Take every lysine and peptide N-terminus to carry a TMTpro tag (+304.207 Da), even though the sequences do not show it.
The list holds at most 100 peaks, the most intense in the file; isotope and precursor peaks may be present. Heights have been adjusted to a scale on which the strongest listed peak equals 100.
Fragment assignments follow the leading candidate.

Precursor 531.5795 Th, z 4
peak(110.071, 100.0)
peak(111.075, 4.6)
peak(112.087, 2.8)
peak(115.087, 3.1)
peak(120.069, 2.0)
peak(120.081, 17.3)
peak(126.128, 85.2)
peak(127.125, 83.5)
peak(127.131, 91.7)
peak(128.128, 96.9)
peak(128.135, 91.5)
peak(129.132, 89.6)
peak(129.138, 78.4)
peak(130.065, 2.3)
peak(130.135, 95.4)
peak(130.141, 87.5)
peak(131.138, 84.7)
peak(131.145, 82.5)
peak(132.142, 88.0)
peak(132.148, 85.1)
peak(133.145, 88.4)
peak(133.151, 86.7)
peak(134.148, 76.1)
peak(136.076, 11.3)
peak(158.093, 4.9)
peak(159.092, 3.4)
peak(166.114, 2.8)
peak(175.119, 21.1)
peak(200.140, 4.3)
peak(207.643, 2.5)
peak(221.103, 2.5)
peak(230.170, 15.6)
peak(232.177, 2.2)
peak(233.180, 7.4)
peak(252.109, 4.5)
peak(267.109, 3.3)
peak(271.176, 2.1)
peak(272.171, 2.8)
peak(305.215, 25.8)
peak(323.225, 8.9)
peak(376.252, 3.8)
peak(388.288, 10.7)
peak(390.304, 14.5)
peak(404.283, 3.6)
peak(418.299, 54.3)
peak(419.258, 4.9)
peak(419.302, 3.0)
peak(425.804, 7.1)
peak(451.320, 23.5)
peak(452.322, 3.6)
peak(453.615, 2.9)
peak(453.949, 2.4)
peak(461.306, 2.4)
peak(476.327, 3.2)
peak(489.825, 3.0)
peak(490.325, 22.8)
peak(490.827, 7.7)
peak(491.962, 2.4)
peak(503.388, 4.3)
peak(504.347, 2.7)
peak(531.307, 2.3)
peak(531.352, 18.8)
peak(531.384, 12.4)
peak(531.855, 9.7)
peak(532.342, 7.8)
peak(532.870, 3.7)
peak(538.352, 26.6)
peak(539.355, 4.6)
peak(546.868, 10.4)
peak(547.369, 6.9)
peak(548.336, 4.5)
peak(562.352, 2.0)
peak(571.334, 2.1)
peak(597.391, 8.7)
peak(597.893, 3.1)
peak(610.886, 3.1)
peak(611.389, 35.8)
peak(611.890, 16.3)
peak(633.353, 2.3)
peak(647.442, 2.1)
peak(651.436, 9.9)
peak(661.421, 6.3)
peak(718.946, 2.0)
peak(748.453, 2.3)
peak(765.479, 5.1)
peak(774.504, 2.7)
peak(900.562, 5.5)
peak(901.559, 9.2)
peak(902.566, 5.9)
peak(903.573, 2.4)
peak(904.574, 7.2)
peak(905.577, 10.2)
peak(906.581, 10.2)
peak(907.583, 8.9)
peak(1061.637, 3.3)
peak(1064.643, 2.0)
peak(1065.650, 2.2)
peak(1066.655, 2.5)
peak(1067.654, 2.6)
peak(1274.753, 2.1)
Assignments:
| m/z | ion |
|---|---|
| 451.32 | y1 |
| 538.35 | y2 |
| 651.44 | y3 |
| 765.48 | y4 |
| 418.30 | b1 |
| 425.80 | b2++ |
| 490.33 | b3++ |
| 546.87 | b4++ |
| 611.39 | b5++ |
| 453.62 | b6+++ |
| 748.45 | y4-NH3 |
| 390.30 | a1 |
| 252.11 | internal HN |
| 267.11 | internal EH |
| 562.35 | internal KE |
| 110.07 | Imm-H |
| 305.22 | whole tag |
| 126.13 | reporter ion |
| 127.13 | reporter ion |
| 127.13 | reporter ion |
| 128.13 | reporter ion |
| 128.14 | reporter ion |
| 129.13 | reporter ion |
| 129.14 | reporter ion |
| 130.14 | reporter ion |
| 130.14 | reporter ion |
| 131.14 | reporter ion |
| 131.15 | reporter ion |
| 132.14 | reporter ion |
| 132.15 | reporter ion |
| 133.15 | reporter ion |
| 133.15 | reporter ion |
| 134.15 | reporter ion |
| 111.08 | Imm-H 13C |
| 419.30 | b1 13C |
| 452.32 | y1 13C |
| 453.95 | b6+++ 13C |
| 490.83 | b3++ 13C |
| 539.36 | y2 13C |
| 547.37 | b4++ 13C |
| 611.89 | b5++ 13C |
Best candidate: LKEIEHNLSK
How sure: secure, 99%
Calculated monoisotopic mass: 2122.2932 Da | Matched intensity: 85% | Backbone bonds with an ion: 9 of 9 | Protein match: DNA repair protein RAD50 (RAD50, Q92878) | Residues: 255-264 | Measured neutral mass: 2122.289 Da | Residues whose order the peaks leave open: none

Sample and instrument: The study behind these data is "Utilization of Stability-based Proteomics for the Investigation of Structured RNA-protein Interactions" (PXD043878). Derived from Homo sapiens. The sample: strain: LNCaP; material: nuclear lysate. The digesting enzyme was trypsin. The mass spectrometer used was Orbitrap Exploris 480, with HCD as the fragmentation method.